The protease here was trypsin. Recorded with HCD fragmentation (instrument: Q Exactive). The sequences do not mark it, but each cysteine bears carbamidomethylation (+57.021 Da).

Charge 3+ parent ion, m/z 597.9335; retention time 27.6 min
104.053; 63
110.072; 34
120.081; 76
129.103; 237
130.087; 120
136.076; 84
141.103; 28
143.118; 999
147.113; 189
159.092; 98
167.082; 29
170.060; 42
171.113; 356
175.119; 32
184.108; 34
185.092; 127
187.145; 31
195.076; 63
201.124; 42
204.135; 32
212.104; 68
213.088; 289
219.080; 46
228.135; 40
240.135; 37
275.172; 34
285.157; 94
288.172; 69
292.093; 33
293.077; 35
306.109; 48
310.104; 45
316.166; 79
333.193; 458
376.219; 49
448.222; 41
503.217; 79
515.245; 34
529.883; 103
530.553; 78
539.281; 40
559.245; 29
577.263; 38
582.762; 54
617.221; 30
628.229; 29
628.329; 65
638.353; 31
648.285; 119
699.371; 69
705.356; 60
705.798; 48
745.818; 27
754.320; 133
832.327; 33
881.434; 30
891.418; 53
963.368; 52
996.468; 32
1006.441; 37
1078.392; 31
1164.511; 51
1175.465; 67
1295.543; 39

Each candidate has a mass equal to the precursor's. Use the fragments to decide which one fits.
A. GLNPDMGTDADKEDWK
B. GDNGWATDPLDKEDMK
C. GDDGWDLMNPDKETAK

Selected: A, GLNPDMGTDADKEDWK. Count the b and y ions that match: 15 for A, 1 for B and 1 for C.

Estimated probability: 99%
Annotated peaks:
mz,ion
143.118,a2
333.193,y2
171.113,b2
213.088,int(PD)
129.103,y1-H2O
147.113,y1
754.320,y13^2
185.092,int(PD-CO)
130.087,y1-NH3
648.285,y11^2
159.092,imm(W)
285.157,b3
316.166,y2-NH3
503.217,y13^3
212.104,int(NP)
104.053,imm(M)
705.356,y5
582.762,y10^2
891.418,y7
1164.511,y10
705.798,y12^2
448.222,y3
228.135,int(LN)
1295.543,y11
577.263,y4
1006.441,y8
184.108,int(NP-CO)
617.221,int(PDMGTD)
559.245,y4-H2O
745.818,y13-NH3^2
Likely also present: KEADAIAVDGGEVYTAGK/3 at m/z 598.64, with y2 204.135, y3 275.172, y4 376.219, b5 515.245, y5 539.281, b6 628.329, y6 638.353, b7 699.371, y9 881.434, y10 996.468